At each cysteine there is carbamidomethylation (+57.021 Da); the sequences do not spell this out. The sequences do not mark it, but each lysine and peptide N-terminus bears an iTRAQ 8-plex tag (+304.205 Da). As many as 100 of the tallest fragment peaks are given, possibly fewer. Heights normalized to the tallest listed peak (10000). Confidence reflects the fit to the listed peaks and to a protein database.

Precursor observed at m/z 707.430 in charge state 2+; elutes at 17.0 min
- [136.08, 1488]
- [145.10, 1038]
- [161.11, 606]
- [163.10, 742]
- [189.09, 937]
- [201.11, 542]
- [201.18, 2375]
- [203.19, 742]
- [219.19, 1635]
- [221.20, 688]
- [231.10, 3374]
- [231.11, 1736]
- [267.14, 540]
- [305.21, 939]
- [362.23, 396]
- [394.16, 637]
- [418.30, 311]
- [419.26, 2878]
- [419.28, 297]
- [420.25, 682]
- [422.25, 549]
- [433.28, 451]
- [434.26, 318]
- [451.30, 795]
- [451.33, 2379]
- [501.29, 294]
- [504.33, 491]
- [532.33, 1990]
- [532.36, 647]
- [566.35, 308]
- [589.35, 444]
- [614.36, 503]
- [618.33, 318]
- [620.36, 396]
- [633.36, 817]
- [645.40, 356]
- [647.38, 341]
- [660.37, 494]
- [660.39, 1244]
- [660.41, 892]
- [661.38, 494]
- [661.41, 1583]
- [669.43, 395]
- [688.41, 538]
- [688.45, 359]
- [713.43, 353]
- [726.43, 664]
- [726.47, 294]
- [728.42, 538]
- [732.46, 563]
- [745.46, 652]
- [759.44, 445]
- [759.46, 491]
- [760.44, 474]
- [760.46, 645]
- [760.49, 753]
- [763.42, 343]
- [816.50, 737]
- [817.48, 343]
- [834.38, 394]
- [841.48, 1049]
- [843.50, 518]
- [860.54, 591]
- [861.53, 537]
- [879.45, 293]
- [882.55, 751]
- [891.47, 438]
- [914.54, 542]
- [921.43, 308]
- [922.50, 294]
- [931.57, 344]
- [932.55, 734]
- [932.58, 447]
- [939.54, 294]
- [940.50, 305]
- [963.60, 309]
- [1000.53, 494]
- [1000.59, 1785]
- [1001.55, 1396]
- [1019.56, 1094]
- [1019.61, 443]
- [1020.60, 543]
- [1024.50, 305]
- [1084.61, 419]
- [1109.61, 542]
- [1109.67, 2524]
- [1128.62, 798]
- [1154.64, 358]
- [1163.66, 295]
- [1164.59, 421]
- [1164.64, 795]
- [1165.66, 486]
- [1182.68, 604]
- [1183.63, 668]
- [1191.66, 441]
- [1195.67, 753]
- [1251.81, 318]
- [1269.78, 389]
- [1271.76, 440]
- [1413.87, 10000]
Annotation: 305.21 tag ion, 362.23 b1, 419.26 b2, 451.33 y1, 532.33 b3, 589.35 b4, 669.43 y3, 688.45 b5, 726.43 y4, 745.46 b6, 816.50 b7, 882.55 y6, 1413.87 prec
Shortlist:
- GGLGVGAFK (confidence 0.90)
Chemical formula: C51[13C]14H108N16[15N]2O16
Theoretical neutral mass: 1412.8601 Da
Neutral mass: 1412.845 Da

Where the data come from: Sample origin: Arachis hypogaea. Proteomic identification and quantitation of peanut shells under different treatment conditions. Samples were iTRAQ-labelled, pooled into two multiplexed sets, and each set was separated into high-pH reversed-phase fractions analysed by LC-MS/MS. Sample details: run type: fraction series; material: shell; extract: high-pH reversed-phase peptide fraction; itraq channels: mixed treatment conditions. Digestion was done with trypsin. The instrument was TripleTOF 5600.